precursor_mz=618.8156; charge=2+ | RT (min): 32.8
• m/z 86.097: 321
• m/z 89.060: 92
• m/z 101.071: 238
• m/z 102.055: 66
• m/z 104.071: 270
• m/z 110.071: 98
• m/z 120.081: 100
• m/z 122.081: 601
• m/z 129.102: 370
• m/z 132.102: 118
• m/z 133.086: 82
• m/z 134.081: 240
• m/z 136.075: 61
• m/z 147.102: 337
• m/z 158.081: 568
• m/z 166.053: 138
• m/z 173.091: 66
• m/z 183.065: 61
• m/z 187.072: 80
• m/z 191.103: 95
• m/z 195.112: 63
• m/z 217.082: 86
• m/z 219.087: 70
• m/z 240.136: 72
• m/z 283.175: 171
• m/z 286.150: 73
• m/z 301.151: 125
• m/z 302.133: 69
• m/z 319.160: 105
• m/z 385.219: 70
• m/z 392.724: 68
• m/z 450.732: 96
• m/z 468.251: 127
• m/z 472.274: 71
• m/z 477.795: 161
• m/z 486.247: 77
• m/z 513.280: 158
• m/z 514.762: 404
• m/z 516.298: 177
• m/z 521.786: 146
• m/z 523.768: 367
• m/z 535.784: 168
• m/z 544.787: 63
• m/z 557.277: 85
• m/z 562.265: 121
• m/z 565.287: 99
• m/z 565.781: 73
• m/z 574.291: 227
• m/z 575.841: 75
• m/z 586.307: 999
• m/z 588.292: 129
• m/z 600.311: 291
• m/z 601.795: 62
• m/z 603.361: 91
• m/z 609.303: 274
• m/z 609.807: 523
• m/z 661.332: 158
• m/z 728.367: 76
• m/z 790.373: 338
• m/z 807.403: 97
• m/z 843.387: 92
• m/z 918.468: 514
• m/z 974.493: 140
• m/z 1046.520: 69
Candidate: REFEVEKQTA (99%)
Mods: none; Formula: C53H85N15O19; Theoretical neutral mass: 1235.6146 Da; Error: +1.6 ppm; Bond coverage: 7 of 9; Measured neutral mass: 1235.617 Da
Fragment assignments: 191.103 is y2+, 319.160 is y3+, 286.150 is b2+, 562.265 is b4+, 661.332 is b5+, 790.373 is b6+, 918.468 is b7+, 1046.520 is b8+, 523.768 is b8++, 574.291 is b9++, 173.091 is y2-H2O+, 301.151 is y3-H2O+, 302.133 is y3-NH3+, 450.732 is b7-H2O++, 514.762 is b8-H2O++, 565.287 is b9-H2O++, 565.781 is b9-NH3++, 609.807 is precursor-H2O++, 101.071 is immonium Q, 102.055 is immonium E, 120.081 is immonium F

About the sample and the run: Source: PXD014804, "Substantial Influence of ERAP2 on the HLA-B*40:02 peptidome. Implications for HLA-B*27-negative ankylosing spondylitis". The sample was sourced from Homo sapiens. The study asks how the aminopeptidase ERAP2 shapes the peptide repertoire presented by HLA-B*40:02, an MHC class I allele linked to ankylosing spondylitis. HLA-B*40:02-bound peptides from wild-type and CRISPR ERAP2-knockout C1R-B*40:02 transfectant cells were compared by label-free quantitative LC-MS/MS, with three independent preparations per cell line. Experimental condition: strain: HMy2.C1R transfected with HLA-B*40:02; material: B lymphoblastoid cells; extract: HLA class I-bound peptides (W6/32 immunoaffinity, acid elution). Take into account that no protease digestion was applied to these peptides. Data were collected with HCD fragmentation on Q Exactive.